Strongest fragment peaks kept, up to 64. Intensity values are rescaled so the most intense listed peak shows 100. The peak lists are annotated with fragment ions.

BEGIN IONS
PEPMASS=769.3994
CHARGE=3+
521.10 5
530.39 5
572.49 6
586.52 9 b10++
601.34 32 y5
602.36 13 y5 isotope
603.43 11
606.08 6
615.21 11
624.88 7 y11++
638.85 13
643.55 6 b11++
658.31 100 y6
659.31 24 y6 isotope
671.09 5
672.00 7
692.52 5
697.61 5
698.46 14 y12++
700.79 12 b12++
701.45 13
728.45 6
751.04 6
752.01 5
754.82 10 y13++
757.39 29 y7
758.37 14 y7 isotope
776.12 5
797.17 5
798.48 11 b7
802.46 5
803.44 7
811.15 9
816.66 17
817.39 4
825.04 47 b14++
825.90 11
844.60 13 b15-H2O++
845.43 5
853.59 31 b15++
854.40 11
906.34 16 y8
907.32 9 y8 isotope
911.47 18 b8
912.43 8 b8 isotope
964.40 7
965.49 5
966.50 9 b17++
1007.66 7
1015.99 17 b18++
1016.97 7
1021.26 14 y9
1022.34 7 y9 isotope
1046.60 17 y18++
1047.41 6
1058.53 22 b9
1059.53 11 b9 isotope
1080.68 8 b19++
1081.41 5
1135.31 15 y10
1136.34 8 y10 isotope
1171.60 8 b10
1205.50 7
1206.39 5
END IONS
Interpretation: TLLNKDILFLNDC(mmts)VGPEVEK (0.99)
Bonds covered: 13 of 19; Taxon: Bemisia tabaci; Order not shown by the fragments: T1-L2, L3-I7, P16-E17

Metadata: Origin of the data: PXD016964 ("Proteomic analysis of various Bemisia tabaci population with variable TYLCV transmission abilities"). organism=Bemisia tabaci. Sample conditions: material: whole adult insects; medium: cotton seedlings. Digestion enzyme: trypsin. Instrument used: LTQ Orbitrap Velos. Fragment m/z values are accurate only to about 0.5.